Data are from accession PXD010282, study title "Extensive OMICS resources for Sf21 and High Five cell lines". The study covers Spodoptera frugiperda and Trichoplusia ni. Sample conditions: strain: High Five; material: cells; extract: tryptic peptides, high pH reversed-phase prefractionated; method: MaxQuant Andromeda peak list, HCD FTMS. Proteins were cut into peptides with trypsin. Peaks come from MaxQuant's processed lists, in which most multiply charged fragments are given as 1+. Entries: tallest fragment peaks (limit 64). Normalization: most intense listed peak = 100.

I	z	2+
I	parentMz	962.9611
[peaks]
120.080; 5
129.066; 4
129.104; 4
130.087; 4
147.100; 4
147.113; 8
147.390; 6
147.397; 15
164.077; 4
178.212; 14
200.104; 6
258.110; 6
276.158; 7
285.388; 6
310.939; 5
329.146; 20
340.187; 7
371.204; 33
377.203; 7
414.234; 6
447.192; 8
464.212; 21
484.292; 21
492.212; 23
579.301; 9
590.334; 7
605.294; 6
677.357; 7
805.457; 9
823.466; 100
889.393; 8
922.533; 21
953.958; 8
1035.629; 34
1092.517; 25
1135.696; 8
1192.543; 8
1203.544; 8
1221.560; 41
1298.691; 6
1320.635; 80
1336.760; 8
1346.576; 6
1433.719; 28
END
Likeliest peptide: AGAEYIVESTGVFTTTEK + a sodium ion in place of a proton (+21.982 Da) (site open) - 90%
Neutral mass: 1923.908 Da
What each peak is: y1 (147.113), y2 (276.158), y3 (377.203), y5 (579.301), y11 (1221.560), y12 (1320.635), y13 (1433.719), b2 (129.066), b3 (200.104), b4 (329.146), b5 (492.212), b6 (605.294), y1-H2O (129.104), y1-NH3 (130.087), y11-H2O (1203.544), a5 (464.212), prec-H2O²⁺ (953.958), internal GAE (258.110), F immonium (120.080)